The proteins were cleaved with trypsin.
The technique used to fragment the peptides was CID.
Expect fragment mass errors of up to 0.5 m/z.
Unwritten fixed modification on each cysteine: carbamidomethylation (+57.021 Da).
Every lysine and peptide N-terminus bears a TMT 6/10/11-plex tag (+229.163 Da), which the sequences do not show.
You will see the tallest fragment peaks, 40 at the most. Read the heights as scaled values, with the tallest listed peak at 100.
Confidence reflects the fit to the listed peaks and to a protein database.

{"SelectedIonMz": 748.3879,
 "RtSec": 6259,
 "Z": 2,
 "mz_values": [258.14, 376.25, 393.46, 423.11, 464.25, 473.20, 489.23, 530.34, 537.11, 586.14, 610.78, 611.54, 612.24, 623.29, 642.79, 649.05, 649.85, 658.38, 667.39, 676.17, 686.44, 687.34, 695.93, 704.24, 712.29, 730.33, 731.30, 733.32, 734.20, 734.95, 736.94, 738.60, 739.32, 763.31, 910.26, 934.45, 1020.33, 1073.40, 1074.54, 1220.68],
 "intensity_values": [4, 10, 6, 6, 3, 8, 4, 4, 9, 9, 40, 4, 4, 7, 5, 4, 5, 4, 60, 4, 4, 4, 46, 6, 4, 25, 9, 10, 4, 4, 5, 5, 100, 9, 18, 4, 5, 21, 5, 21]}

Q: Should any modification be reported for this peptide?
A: No modification to report.

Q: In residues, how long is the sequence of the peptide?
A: Length: 11 residues.

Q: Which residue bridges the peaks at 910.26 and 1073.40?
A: The spacing of 163.14 matches tyrosine (Y), whose residue mass is 163.06.

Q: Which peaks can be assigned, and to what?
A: y4 423.11 | y5 +Y 586.14 | y6 +F 733.32 | b2 +SF 464.25 | b5 +EGL 763.31 | b6 +F 910.26 | b7 +Y 1073.40 | b8 +F 1220.68 | y3-H2O 258.14 | precursor-H2O^2 739.32 | y6 13C 734.20 | b7 13C 1074.54

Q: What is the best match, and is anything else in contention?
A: SFEGLFYFLGS [0.99]

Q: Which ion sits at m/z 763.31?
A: At m/z 763.31: b5, corresponding to the first 5 residues (SFEGL), charge 1+.

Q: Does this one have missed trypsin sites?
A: No, none.